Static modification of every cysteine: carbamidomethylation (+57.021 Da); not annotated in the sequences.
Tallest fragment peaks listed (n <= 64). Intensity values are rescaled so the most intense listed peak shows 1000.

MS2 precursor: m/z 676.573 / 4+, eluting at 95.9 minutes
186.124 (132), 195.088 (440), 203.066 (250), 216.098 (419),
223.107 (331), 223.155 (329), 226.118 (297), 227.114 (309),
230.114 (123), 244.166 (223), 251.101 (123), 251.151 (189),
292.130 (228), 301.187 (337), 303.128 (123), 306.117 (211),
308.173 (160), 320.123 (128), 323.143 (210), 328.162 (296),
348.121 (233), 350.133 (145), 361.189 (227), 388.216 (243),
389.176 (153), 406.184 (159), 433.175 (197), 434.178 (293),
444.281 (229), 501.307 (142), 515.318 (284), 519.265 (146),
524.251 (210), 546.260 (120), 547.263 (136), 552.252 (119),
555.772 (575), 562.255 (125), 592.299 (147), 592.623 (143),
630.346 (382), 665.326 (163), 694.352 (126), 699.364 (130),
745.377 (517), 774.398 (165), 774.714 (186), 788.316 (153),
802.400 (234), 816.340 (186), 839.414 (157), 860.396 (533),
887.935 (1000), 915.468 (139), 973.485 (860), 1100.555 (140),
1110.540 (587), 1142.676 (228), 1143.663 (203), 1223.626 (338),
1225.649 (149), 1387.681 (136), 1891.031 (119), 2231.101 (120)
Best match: DSYQQGHIPGAYYLHLDN[+0.9840]ELSGPK, probability 0.99
Elemental formula: C121H175N31O40
Explained intensity: 58%
Cleavages seen: 14 of 23
Organism: Cupriavidus metallidurans
Observed mass: 2702.263 Da
Ions assigned:
GH internal: 195.088
b2: 203.066
SY-CO internal: 223.107
PGA internal: 226.118
y2: 244.166
SY internal: 251.101
y5^2: 251.151
YQ internal: 292.130
y3: 301.187
GHI internal: 308.173
QGH internal: 323.143
b3-H2O: 348.121
y4: 388.216
y5: 501.307
y10-NH3^2: 547.263
y10^2: 555.772
y16^3: 592.299
y6: 630.346
PGAYYL internal: 665.326
y7: 745.377
y14-NH3^2: 802.400
b7: 816.340
y15^2: 839.414
y8: 860.396
y16^2: 887.935
y9: 973.485
y10: 1110.540
y11: 1223.626

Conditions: The specimen is from Cupriavidus metallidurans CH34. Sample conditions: medium: Tris-buffered mineral salt medium with sodium gluconate. The peptides come from proteins digested with trypsin. Instrument: Orbitrap Exploris 480 (fragmentation by HCD).